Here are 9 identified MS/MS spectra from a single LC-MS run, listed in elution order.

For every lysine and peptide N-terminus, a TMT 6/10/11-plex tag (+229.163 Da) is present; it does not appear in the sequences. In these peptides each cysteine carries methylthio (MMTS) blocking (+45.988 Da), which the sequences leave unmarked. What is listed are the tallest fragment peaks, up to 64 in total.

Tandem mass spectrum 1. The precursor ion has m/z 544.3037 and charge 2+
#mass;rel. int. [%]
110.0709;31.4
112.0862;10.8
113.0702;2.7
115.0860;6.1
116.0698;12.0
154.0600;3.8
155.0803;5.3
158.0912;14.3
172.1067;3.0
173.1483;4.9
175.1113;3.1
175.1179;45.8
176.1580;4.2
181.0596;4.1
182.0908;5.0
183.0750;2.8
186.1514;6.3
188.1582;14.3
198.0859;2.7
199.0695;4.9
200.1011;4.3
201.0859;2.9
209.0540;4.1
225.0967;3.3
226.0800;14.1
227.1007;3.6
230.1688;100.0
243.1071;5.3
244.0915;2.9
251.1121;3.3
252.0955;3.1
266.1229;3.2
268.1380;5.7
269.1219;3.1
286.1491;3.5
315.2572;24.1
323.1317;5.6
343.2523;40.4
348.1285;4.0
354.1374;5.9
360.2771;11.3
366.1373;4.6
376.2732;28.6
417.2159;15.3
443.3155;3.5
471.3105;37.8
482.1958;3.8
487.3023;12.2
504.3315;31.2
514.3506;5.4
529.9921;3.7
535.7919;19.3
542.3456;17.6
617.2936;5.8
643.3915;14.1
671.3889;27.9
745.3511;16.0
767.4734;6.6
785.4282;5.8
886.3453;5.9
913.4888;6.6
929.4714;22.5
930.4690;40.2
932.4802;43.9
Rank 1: LQAENQR
Match confidence: 0.98
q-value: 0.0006
Explained peaks:
- y1, 175.1179
- y3, 417.2159
- y5, 617.2936
- y6, 745.3511
- b1, 343.2523
- b2, 471.3105
- b3, 542.3456
- b4, 671.3889
- b5, 785.4282
- b6, 913.4888
- y1-NH3, 158.0912
- y2-NH3, 286.1491
- a1, 315.2572
- a2, 443.3155
- a3, 514.3506
- a4, 643.3915
- parent-NH3++, 535.7919
- Imm-R-NH3, 112.0862
- whole tag, 230.1688

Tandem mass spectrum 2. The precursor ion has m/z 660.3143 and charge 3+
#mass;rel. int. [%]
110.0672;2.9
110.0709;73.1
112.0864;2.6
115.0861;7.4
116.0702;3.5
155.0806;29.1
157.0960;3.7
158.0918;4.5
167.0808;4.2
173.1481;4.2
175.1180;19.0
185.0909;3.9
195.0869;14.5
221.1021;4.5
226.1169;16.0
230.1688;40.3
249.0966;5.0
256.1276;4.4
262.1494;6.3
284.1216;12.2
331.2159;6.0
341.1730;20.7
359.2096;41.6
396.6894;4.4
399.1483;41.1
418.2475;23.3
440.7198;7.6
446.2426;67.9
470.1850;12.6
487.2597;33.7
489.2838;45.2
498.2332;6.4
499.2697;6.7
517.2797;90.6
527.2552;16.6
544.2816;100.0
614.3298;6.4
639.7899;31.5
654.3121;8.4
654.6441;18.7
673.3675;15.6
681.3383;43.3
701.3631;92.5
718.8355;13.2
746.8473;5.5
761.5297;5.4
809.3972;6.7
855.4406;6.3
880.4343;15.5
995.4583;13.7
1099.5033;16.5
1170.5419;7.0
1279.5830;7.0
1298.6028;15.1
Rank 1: ESAPSPGEDAQHGPQSR
Match confidence: 0.99
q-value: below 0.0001
Explained peaks:
- y1, 175.1180
- y2, 262.1494
- y4, 487.2597
- y5, 544.2816
- y6, 681.3383
- y6++, 341.1730
- y7, 809.3972
- y8, 880.4343
- y8++, 440.7198
- y9, 995.4583
- y9++, 498.2332
- y12++, 639.7899
- b1, 359.2096
- b2, 446.2426
- b3, 517.2797
- b4, 614.3298
- b5, 701.3631
- b7, 855.4406
- b9, 1099.5033
- b10, 1170.5419
- b11, 1298.6028
- b13++, 746.8473
- y1-NH3, 158.0918
- y5-NH3, 527.2552
- y7-NH3++, 396.6894
- b3-H2O, 499.2697
- a1, 331.2159
- a2, 418.2475
- a3, 489.2838
- a5, 673.3675
- parent-H2O+++, 654.3121
- parent-NH3+++, 654.6441
- internal-PG, 155.0806
- internal-PS-CO, 157.0960
- internal-PS-H2O, 167.0808
- internal-PS, 185.0909
- internal-HG, 195.0869
- internal-PQ, 226.1169
- internal-SAP, 256.1276
- internal-PGE, 284.1216
- internal-PGED, 399.1483
- internal-PGEDA, 470.1850
- Imm-H, 110.0709
- Imm-R-NH3, 112.0864
- whole tag, 230.1688

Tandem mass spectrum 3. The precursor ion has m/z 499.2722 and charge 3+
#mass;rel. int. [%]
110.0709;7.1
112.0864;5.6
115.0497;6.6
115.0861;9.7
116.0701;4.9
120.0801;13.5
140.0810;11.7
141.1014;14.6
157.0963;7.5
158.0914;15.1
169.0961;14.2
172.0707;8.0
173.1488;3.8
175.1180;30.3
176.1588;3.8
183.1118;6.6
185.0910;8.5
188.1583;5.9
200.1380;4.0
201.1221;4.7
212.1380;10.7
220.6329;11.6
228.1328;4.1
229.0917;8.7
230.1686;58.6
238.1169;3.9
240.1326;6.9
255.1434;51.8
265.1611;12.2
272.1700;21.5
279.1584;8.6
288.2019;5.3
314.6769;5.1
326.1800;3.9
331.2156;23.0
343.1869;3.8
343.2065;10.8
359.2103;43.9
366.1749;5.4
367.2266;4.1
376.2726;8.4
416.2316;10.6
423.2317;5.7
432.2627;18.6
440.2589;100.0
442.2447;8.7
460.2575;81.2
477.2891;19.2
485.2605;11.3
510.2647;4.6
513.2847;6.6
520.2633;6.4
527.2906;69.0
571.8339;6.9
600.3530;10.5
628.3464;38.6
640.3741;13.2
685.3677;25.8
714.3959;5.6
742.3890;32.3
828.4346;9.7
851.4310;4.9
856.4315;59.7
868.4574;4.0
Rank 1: ETPAGGNLSPAPR
Match confidence: 0.99
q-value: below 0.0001
Explained peaks:
- y1, 175.1180
- y2, 272.1700
- y3, 343.2065
- y4, 440.2589
- y4++, 220.6329
- y5, 527.2906
- y6, 640.3741
- y9, 868.4574
- b1, 359.2103
- b2, 460.2575
- b4, 628.3464
- b5, 685.3677
- b6, 742.3890
- b7, 856.4315
- y1-NH3, 158.0914
- y2-NH3, 255.1434
- y3-NH3, 326.1800
- y4-NH3, 423.2317
- y5-NH3, 510.2647
- y9-NH3, 851.4310
- b2-H2O, 442.2447
- a1, 331.2156
- a2, 432.2627
- a4, 600.3530
- a6, 714.3959
- a7, 828.4346
- internal-GG, 115.0497
- internal-PA-CO, 141.1014
- internal-SP-CO, 157.0963
- internal-PA, 169.0961
- internal-GN, 172.0707
- internal-LS-H2O, 183.1118
- internal-SP, 185.0910
- internal-NL-CO, 200.1380
- internal-LS, 201.1221
- internal-NL, 228.1328
- internal-GGN, 229.0917
- Imm-R-NH3, 112.0864
- whole tag, 230.1686

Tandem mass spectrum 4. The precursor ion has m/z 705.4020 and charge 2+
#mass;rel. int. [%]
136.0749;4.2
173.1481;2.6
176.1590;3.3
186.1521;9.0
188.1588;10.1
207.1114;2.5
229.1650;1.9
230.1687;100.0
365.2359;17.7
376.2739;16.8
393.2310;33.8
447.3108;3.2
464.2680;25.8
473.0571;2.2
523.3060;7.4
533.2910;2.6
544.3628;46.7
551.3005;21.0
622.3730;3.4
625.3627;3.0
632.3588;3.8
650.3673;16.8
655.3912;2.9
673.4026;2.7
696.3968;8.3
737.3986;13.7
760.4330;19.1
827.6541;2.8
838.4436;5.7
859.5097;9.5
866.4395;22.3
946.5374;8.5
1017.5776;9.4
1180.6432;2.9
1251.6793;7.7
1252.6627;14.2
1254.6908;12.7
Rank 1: YASVSEPAK
Match confidence: 0.99
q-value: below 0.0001
Explained peaks:
- y1, 376.2739
- y2, 447.3108
- y3, 544.3628
- y4, 673.4026
- y5, 760.4330
- y6, 859.5097
- y7, 946.5374
- y8, 1017.5776
- b1, 393.2310
- b2, 464.2680
- b3, 551.3005
- b4, 650.3673
- b5, 737.3986
- b6, 866.4395
- y4-H2O, 655.3912
- b3-H2O, 533.2910
- b4-H2O, 632.3588
- a1, 365.2359
- a3, 523.3060
- a4, 622.3730
- a6, 838.4436
- parent-H2O++, 696.3968
- Imm-Y, 136.0749
- whole tag, 230.1687

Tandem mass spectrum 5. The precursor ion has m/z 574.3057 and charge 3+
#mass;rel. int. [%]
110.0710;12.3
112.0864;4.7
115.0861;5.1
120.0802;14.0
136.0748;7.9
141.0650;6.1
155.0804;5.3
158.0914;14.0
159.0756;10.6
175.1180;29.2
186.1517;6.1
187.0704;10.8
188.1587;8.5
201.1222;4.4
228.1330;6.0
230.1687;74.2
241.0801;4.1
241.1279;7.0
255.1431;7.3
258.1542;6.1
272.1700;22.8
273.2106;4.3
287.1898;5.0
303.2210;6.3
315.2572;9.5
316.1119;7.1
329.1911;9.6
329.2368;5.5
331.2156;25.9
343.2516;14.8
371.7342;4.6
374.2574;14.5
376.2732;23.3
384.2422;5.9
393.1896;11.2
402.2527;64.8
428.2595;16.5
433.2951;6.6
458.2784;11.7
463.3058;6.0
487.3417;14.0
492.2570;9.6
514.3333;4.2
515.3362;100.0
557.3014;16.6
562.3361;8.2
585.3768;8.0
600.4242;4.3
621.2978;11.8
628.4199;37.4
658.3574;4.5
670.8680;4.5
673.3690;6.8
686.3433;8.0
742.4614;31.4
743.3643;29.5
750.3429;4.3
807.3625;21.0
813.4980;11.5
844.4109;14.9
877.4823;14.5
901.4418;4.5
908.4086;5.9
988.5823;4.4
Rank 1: TALINATGEEVAM[Oxidation]R
Match confidence: 0.99
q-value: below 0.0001
Explained peaks:
- y1, 175.1180
- y3, 393.1896
- y4, 492.2570
- y5, 621.2978
- y6, 750.3429
- y7, 807.3625
- y8, 908.4086
- b1, 331.2156
- b2, 402.2527
- b3, 515.3362
- b4, 628.4199
- b5, 742.4614
- b6, 813.4980
- y1-NH3, 158.0914
- y2-CH4SO, 258.1542
- y3-CH4SO, 329.1911
- y4-CH4SO, 428.2595
- y5-CH4SO, 557.3014
- y6-CH4SO, 686.3433
- y7-CH4SO, 743.3643
- y8-CH4SO, 844.4109
- b2-H2O, 384.2422
- a1, 303.2210
- a2, 374.2574
- a3, 487.3417
- a4, 600.4242
- internal-TG-H2O, 141.0650
- internal-TG, 159.0756
- internal-GE, 187.0704
- internal-IN, 228.1330
- internal-GEE, 316.1119
- Imm-R-NH3, 112.0864
- whole tag, 230.1687

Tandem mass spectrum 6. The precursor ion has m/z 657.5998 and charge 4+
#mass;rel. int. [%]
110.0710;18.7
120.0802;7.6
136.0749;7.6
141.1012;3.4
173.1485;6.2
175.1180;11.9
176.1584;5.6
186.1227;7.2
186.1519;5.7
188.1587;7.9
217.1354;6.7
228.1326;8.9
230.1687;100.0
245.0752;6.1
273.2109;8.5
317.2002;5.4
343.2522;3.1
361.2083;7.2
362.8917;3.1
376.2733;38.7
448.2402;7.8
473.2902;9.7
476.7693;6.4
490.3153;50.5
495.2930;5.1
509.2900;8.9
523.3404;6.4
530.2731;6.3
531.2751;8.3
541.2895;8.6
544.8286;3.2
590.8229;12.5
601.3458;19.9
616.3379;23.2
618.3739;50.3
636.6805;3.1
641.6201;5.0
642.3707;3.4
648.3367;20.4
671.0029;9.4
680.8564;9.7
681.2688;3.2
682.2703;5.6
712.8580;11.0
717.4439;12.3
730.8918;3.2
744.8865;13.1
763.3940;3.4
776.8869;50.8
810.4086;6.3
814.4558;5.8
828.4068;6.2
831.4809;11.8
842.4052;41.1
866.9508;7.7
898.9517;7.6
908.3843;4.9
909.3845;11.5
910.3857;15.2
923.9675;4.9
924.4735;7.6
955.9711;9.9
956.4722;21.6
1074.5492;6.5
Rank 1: MSM[Oxidation]KEVDEQMLNVQNK
Match confidence: 0.98
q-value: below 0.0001
Explained peaks:
- y1, 376.2733
- y2, 490.3153
- y3, 618.3739
- y4, 717.4439
- y5, 831.4809
- b1, 361.2083
- b2, 448.2402
- b4++, 476.7693
- b5++, 541.2895
- b6++, 590.8229
- b7++, 648.3367
- b8++, 712.8580
- b9++, 776.8869
- b10++, 842.4052
- b11++, 898.9517
- b12++, 955.9711
- y2-NH3, 473.2902
- y3-NH3, 601.3458
- y5-NH3, 814.4558
- b3-CH4SO, 531.2751
- internal-LN, 228.1326
- internal-DE, 245.0752
- whole tag, 230.1687
- b12++ 13C, 956.4722

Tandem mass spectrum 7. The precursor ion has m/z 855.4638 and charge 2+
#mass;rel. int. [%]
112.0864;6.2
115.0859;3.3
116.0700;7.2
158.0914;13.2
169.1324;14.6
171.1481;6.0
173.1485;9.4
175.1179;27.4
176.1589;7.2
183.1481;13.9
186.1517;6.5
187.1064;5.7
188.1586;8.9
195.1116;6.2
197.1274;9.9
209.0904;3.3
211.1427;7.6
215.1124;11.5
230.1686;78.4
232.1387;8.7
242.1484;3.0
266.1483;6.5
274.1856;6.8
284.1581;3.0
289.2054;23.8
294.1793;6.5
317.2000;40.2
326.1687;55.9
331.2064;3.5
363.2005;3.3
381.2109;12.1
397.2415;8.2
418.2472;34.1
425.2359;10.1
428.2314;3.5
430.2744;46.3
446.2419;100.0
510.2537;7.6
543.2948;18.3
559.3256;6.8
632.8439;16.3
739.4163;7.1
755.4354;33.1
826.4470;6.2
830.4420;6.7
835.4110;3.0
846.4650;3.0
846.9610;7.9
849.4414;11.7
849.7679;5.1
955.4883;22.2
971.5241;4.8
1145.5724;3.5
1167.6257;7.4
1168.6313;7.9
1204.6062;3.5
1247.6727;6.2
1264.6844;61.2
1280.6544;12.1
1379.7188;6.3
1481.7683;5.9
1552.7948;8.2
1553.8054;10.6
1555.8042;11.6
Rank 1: SEPPVSEPLDVVGR
Match confidence: 0.99
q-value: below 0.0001
Explained peaks:
- y1, 175.1179
- y2, 232.1387
- y3, 331.2064
- y4, 430.2744
- y7, 755.4354
- y11, 1167.6257
- y12, 1264.6844
- y12++, 632.8439
- b1, 317.2000
- b2, 446.2419
- b3, 543.2948
- b5, 739.4163
- b6, 826.4470
- b7, 955.4883
- b10, 1280.6544
- b11, 1379.7188
- y1-NH3, 158.0914
- y2-NH3, 215.1124
- b2-H2O, 428.2314
- a1, 289.2054
- a2, 418.2472
- parent-H2O++, 846.4650
- internal-PV-CO, 169.1324
- internal-PL-CO, 183.1481
- internal-VS, 187.1064
- internal-PP, 195.1116
- internal-PV, 197.1274
- internal-PL, 211.1427
- internal-PVS-H2O, 266.1483
- internal-PVS, 284.1581
- internal-PPV, 294.1793
- internal-PLD, 326.1687
- internal-PPVS, 381.2109
- internal-PLDV, 425.2359
- internal-PPVSE, 510.2537
- Imm-R-NH3, 112.0864
- whole tag, 230.1686
- y11 13C, 1168.6313

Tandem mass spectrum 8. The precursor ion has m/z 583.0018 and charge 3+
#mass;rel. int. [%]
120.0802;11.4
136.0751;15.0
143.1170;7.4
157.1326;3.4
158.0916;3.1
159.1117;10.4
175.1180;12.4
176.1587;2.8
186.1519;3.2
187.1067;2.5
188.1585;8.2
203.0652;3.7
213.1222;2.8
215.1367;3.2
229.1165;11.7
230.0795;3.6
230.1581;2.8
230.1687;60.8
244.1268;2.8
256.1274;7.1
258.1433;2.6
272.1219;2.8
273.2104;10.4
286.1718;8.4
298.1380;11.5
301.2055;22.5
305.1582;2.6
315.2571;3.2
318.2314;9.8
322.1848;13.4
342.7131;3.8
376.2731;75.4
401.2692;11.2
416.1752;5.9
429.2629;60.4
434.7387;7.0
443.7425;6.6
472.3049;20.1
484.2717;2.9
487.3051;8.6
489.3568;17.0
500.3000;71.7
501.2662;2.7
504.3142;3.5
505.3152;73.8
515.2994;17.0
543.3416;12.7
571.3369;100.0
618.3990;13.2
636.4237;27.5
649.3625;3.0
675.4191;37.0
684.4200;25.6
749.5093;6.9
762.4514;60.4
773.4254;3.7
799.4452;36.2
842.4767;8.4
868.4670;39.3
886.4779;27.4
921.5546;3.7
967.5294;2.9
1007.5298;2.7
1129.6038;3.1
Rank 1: AQAALDSVSGLEK
Match confidence: 0.99
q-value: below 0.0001
Explained peaks:
- y1, 376.2731
- y2, 505.3152
- y3, 618.3990
- y4, 675.4191
- y5, 762.4514
- b1, 301.2055
- b2, 429.2629
- b3, 500.3000
- b4, 571.3369
- b5, 684.4200
- b6, 799.4452
- b7, 886.4779
- b10, 1129.6038
- y2-H2O, 487.3051
- b7-H2O, 868.4670
- b8-H2O, 967.5294
- a1, 273.2104
- a2, 401.2692
- a3, 472.3049
- a4, 543.3416
- internal-SV-CO, 159.1117
- internal-SV, 187.1067
- internal-DS, 203.0652
- internal-LD, 229.1165
- internal-VSG, 244.1268
- internal-SGL, 258.1433
- whole tag, 230.1687

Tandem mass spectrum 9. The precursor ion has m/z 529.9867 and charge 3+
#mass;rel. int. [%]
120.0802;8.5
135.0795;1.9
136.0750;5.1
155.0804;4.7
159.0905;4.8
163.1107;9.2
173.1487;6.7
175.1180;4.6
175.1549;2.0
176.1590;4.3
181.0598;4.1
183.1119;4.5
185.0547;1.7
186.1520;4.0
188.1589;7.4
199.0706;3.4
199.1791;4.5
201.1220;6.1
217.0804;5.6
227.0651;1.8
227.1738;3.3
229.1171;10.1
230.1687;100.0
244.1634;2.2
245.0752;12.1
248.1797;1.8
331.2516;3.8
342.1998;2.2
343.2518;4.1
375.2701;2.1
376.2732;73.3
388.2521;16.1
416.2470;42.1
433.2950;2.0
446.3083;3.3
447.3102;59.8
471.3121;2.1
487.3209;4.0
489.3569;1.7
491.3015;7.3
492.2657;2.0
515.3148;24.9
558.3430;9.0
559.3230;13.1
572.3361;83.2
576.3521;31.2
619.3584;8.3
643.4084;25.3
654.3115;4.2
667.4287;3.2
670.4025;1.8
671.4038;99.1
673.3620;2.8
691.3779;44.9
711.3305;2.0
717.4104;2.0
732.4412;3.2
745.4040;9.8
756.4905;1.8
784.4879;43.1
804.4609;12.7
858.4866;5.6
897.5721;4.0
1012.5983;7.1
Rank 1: WVGVILDEAK
Match confidence: 0.99
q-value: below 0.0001
Explained peaks:
- y1, 376.2732
- y2, 447.3102
- y3, 576.3521
- y4, 691.3779
- y5, 804.4609
- b1, 416.2470
- b2, 515.3148
- b3, 572.3361
- b4, 671.4038
- b5, 784.4879
- b6, 897.5721
- b7, 1012.5983
- y3-H2O, 558.3430
- y3-NH3, 559.3230
- y4-H2O, 673.3620
- a1, 388.2521
- a2, 487.3209
- a4, 643.4084
- a5, 756.4905
- internal-IL-CO, 199.1791
- internal-LD-CO, 201.1220
- internal-DE-CO, 217.0804
- internal-DE-H2O, 227.0651
- internal-IL, 227.1738
- internal-LD, 229.1171
- internal-DE, 245.0752
- internal-ILD, 342.1998
- Imm-W, 159.0905
- whole tag, 230.1687

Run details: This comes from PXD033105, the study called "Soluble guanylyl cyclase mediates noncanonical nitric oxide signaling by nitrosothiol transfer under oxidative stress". The study covers Mus musculus and Rattus norvegicus. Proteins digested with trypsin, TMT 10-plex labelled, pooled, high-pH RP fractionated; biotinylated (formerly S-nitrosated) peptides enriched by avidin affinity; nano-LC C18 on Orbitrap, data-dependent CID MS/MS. For digestion, trypsin was used. Tandem mass spectra were obtained on Q Exactive HF.